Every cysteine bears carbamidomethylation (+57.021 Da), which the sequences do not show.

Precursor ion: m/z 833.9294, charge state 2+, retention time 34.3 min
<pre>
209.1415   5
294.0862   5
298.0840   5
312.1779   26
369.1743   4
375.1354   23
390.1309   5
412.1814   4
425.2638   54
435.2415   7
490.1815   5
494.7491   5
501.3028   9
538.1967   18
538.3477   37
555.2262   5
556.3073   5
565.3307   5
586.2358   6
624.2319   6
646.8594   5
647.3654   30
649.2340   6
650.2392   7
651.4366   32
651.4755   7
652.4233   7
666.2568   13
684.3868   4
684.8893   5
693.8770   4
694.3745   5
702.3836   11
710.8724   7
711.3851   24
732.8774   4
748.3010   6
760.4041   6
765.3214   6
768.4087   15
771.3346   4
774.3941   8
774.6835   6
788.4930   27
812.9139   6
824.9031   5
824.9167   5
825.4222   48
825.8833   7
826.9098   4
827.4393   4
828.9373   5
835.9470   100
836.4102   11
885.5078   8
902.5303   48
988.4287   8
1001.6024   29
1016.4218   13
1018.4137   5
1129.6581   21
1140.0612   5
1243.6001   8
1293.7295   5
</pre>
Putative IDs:
  MNEYQVNHLIVHR(+14.02) (40%)
Neutral mass: 1665.844 Da
Fragment annotation: 425.2638: y3 | 538.3477: y4 | 651.4366: y5 | 788.4930: y6 | 902.5303: y7 | 1001.6024: y8 | 501.3028: y8++ | 1129.6581: y9 | 565.3307: y9++ | 646.8594: y10++ | 711.3851: y11++ | 768.4087: y12++ | 375.1354: b3 | 538.1967: b4 | 666.2568: b5 | 765.3214: b6 | 1016.4218: b8 | 885.5078: y7-NH3 | 702.3836: y11-H2O++ | 649.2340: b5-NH3 | 748.3010: b6-NH3 | 988.4287: a8 | 824.9167: precursor-H2O++ | 825.4222: precursor-NH3++

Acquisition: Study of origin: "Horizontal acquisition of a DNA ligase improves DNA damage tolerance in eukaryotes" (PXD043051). Organism of origin: Adineta vaga. Sample details: material: whole animal soluble protein extract. Proteins were cut into peptides with trypsin. For these measurements the instrument was timsTOF Pro.